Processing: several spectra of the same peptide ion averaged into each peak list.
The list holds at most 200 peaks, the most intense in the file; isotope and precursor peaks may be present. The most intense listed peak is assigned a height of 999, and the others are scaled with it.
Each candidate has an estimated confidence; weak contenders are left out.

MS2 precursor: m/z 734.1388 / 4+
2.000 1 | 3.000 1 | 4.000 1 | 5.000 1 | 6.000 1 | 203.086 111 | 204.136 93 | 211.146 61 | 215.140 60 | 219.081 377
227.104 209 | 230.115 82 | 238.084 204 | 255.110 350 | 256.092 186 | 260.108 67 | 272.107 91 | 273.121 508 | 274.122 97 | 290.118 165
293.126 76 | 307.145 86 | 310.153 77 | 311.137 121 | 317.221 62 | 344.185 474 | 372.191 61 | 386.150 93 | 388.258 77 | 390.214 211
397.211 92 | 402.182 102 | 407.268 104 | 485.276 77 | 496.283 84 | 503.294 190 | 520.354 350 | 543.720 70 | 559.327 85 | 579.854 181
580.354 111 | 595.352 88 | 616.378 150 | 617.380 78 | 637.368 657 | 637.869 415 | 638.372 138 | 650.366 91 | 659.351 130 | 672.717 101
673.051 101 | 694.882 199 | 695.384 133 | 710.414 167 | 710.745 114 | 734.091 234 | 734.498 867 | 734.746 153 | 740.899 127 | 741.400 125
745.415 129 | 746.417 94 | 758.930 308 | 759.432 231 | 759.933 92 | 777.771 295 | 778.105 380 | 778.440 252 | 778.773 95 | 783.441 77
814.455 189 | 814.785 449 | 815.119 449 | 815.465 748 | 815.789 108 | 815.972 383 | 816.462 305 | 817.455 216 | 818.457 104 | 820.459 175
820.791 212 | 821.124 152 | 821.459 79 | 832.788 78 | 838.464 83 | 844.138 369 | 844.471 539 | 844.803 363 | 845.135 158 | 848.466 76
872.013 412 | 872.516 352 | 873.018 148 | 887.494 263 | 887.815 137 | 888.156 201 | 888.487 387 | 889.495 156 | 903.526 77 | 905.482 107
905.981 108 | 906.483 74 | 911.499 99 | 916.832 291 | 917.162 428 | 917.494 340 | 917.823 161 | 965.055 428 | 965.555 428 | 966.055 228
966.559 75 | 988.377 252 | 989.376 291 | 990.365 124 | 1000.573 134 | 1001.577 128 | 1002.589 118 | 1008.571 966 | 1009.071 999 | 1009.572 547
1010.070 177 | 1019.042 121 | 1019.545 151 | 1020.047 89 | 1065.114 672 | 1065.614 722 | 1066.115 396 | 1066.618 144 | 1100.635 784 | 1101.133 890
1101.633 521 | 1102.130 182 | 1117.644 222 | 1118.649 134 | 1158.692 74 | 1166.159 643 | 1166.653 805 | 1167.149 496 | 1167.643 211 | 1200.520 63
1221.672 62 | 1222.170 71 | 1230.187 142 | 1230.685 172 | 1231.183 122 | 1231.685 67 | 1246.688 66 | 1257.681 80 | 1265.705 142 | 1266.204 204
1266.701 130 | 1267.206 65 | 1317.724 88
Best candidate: GQSMAQMALSWLLKDDRVTSVLIGASR
Estimated confidence: 99%
Modifications: none
Chemical formula: C126H213N37O39S2
Explained intensity: 73%
Protein: L-glyceraldehyde 3-phosphate reductase (gpr, Q46851)
Protein positions: 278-304
Organism: Escherichia coli
Residues the ladder does not order: G1-Q2, R17-V18, T19-V21, G24-R27
Ion assignments:
203.086 MA internal
219.081 SM internal
255.110 b_3-18
256.092 b_3-17
260.108 QM internal
272.107 SMA-18 internal
273.121 b_3
274.122 SW internal
290.118 SMA internal
386.150 b_4-18
390.214 y_4
402.182 AQMA internal
503.294 y_5
579.854 y_11^2
580.354 y_11^2 13C
616.378 y_6
617.380 y_6 13C
637.368 y_12^2
637.869 y_12^2 13C
638.372 y_12^2 13C2
672.717 y_18^3
673.051 y_18^3 13C
694.882 y_13^2
695.384 y_13^2 13C
710.414 y_19^3
710.745 y_19^3 13C
758.930 y_14^2
759.432 y_14^2 13C
759.933 y_14^2 13C2
777.771 y_21^3
778.105 y_21^3 13C
778.440 y_21^3 13C2
778.773 y_21^3 13C3
815.465 y_15^2
815.972 y_15^2 13C
816.462 y_15^2 13C2
820.459 y_22^3
820.791 y_22^3 13C
821.124 y_22^3 13C2
821.459 y_22^3 13C3
844.138 y_23^3
844.471 y_23^3 13C
844.803 y_23^3 13C2
845.135 y_23^3 13C3
872.013 y_16^2
872.516 y_16^2 13C
873.018 y_16^2 13C2
887.815 y_24^3
888.156 y_24^3 13C
888.487 y_24^3 13C2
903.526 y_9
916.832 y_25^3
917.162 y_25^3 13C
917.494 y_25^3 13C2
917.823 y_25^3 13C3
965.055 y_17^2
965.555 y_17^2 13C
966.055 y_17^2 13C2
966.559 y_17^2 13C3
1008.571 y_18^2
1009.071 y_18^2 13C
1009.572 y_18^2 13C2
1010.070 y_18^2 13C3
1065.114 y_19^2
1065.614 y_19^2 13C
1066.115 y_19^2 13C2
1066.618 y_19^2 13C3
1100.635 y_20^2
1101.133 y_20^2 13C
1101.633 y_20^2 13C2
1102.130 y_20^2 13C3
1158.692 y_11
1166.159 y_21^2
1166.653 y_21^2 13C
1167.149 y_21^2 13C2
1167.643 y_21^2 13C3
1221.672 y_22-17^2
1222.170 y_22-17^2 13C
1230.187 y_22^2
1230.685 y_22^2 13C
1231.183 y_22^2 13C2
1231.685 y_22^2 13C3
1265.705 y_23^2
1266.204 y_23^2 13C
1266.701 y_23^2 13C2
1267.206 y_23^2 13C3

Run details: Sample origin: Escherichia coli. Acquired with HCD fragmentation.